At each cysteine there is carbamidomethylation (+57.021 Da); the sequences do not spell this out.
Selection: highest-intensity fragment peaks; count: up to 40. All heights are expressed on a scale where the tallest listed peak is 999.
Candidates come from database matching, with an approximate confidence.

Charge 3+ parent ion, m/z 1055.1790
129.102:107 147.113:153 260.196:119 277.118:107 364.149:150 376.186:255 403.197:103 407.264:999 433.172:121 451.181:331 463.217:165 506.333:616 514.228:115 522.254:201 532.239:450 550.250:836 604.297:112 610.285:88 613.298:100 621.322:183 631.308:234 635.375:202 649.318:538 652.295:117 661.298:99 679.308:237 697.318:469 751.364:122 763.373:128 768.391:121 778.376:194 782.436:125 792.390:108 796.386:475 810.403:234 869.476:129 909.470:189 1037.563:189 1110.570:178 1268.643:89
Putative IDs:
* KLEDNYCEITGMNTLLSAPIHTQMQQK 0.60
* other 0.40
Peak labels:
147.113 y1+
1110.570 y9+
1268.643 y11+
763.373 b6+
129.102 y1-H2O+

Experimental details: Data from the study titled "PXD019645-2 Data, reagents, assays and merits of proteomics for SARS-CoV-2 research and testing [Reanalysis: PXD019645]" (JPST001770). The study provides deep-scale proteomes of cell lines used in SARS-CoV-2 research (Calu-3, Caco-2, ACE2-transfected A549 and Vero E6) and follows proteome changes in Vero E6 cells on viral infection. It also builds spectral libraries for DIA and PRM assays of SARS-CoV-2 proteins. The proteins underwent trypsin digestion. The mass spectrometer used for acquisition was Orbitrap Fusion Lumos.